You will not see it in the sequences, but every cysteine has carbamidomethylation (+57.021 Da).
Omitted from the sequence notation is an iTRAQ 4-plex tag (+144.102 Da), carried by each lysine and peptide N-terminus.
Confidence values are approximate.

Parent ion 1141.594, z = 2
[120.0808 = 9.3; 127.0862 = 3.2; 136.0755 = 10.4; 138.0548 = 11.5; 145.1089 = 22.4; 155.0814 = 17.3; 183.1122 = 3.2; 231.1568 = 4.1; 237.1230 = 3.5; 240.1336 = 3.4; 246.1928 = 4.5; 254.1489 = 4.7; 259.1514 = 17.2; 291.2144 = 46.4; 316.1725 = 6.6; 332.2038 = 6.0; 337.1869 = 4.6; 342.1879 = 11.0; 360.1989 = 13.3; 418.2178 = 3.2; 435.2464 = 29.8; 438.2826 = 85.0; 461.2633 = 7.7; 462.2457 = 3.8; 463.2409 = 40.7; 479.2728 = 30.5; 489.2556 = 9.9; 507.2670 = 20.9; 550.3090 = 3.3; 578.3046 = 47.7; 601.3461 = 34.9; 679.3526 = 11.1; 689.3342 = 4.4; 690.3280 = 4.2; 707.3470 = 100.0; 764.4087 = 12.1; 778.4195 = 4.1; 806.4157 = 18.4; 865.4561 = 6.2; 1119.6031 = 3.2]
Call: NTFAEVTGLSPGVTYYFK
ID confidence: high
Molecular formula: C102[13C]6H160N22[15N]2O30; Calculated mass: 2281.1874 Da; Share of listed intensity explained: 81%; Cleavages seen: 11 of 17; Protein: Fibronectin (FN1, P02751); Observed mass: 2281.173 Da; Order taken from the database: T7-V13
Annotation: {"291.2144": "y1", "438.2826": "y2", "601.3461": "y3", "764.4087": "y4", "865.4561": "y5", "259.1514": "b1", "360.1989": "b2", "507.2670": "b3", "578.3046": "b4", "707.3470": "b5", "806.4157": "b6", "342.1879": "b2-H2O", "489.2556": "b3-H2O", "689.3342": "b5-H2O", "231.1568": "a1", "332.2038": "a2", "479.2728": "a3", "550.3090": "a4", "679.3526": "a5", "778.4195": "a6", "127.0862": "internal-PG-CO", "155.0814": "internal-PG", "254.1489": "internal-PGV", "120.0808": "F immonium", "136.0755": "Y immonium", "145.1089": "tag ion"}

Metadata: Origin (species): Homo sapiens. Sample conditions: material: brain vessel tissue; groups in itraq mix: control and three intracranial aneurysm subgroups (pooled). Digest: trypsin. Data were collected with HCD fragmentation on LTQ Orbitrap.